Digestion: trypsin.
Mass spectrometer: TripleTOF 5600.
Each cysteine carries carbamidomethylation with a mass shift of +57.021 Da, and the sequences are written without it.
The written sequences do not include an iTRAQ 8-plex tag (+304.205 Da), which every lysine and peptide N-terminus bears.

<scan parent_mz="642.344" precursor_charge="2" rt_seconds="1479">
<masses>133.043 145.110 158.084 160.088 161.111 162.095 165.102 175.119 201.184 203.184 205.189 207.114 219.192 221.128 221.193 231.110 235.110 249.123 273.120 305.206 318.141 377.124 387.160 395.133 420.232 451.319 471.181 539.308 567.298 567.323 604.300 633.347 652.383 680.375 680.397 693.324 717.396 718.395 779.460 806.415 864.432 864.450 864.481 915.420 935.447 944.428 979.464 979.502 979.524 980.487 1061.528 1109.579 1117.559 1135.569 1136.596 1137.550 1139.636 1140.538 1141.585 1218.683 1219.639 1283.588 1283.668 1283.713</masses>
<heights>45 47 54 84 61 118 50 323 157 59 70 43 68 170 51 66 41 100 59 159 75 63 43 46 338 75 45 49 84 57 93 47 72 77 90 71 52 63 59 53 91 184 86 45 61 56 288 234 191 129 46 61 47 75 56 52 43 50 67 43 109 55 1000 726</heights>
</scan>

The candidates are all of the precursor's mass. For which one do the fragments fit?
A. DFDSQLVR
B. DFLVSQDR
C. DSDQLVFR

Choose B, DFLVSQDR. Number of matched b and y ions: 6 for A, 9 for B and 4 for C.

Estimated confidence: 0.98
Annotation: {"y1": 175.119, "y5": 604.300, "y6": 717.396, "y7": 864.450, "b1": 420.232, "b2": 567.298, "b3": 680.397, "b4": 779.460, "b7": 1109.579, "y2-NH3": 273.120, "a2": 539.308, "precursor-H2O^2+": 633.347}